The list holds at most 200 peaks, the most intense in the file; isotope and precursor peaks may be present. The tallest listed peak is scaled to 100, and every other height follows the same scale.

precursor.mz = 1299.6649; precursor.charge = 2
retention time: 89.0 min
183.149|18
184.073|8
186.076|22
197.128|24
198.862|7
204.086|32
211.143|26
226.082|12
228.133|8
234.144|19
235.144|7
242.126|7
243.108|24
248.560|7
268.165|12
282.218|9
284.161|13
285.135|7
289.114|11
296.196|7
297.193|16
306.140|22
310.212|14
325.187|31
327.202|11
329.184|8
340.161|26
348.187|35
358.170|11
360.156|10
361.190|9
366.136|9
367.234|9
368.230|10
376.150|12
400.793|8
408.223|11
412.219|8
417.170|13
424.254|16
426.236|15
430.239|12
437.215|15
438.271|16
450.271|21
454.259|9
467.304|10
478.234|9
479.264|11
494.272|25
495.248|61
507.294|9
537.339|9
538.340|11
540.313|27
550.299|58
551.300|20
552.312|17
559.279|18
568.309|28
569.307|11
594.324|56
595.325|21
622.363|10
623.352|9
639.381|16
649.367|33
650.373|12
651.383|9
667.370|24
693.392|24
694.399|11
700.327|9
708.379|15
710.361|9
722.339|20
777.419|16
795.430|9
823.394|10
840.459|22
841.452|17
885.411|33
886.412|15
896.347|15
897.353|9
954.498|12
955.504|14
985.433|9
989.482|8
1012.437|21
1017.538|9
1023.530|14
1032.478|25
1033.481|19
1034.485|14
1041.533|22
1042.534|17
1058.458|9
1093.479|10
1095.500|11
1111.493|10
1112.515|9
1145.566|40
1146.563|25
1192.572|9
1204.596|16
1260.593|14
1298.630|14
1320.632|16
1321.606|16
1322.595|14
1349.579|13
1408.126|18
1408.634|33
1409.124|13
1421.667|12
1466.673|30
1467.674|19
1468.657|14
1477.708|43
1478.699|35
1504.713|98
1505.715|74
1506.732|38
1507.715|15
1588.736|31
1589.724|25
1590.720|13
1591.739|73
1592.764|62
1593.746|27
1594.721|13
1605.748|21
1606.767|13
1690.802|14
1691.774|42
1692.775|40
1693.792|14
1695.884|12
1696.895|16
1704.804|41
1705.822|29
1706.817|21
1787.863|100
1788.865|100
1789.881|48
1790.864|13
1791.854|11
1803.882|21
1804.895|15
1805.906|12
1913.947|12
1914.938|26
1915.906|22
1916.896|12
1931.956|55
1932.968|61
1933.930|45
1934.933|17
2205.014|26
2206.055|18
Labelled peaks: 228.133 is int VGA, 234.144 is y2, 235.144 is y2+i, 268.165 is int GPL, 310.212 is int PLV, 325.187 is int GGPL, 327.202 is int VVQ, 340.161 is b5-18, 348.187 is y3, 358.170 is b5, 367.234 is int GPLV, 437.215 is b6-18, 438.271 is int PLVGA, 478.234 is y4-17, 495.248 is y4, 537.339 is int PLVGAV, 540.313 is a7, 550.299 is b7-18, 551.300 is b7-18+i, 568.309 is b7, 569.307 is b7+i, 594.324 is y5, 595.325 is y5+i, 639.381 is a8, 649.367 is b8-18, 650.373 is b8-18+i, 667.370 is b8, 693.392 is y6, 694.399 is y6+i, 777.419 is b10-18, 795.430 is b10, 840.459 is y7, 954.498 is y8, 955.504 is y8+i, 1023.530 is y9-18, 1041.533 is y9, 1042.534 is y9+i, 1204.596 is y10, 1477.708 is y13, 1588.736 is y14-17, 1605.748 is y14, 1704.804 is y15, 1705.822 is y15+i, 1706.817 is y15+2i, 1803.882 is y16, 1804.895 is y16+i, 1805.906 is y16+2i, 1913.947 is y18-18, 1914.938 is y18-17, 1931.956 is y18, 1932.968 is y18+i
Peptide: TAAGGPLVGAVVQGTDYSNFVVFNSK
Reliability: confident, 99%
Modified residues: none
Theoretical neutral mass: 2597.3126 Da
Precursor error: +1.0 ppm
Explained intensity: 34%
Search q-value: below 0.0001
Species: Ovis aries
Observed mass: 2597.315 Da
Residues the ladder does not order: T1-G5, P6-L7, G9-A10, G14-D16, S25-K26

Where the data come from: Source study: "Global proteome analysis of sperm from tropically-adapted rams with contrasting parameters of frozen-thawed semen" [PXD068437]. Organism(s): Ovis aries. Proteins were digested with trypsin. Mass spectrometer: Q Exactive Plus.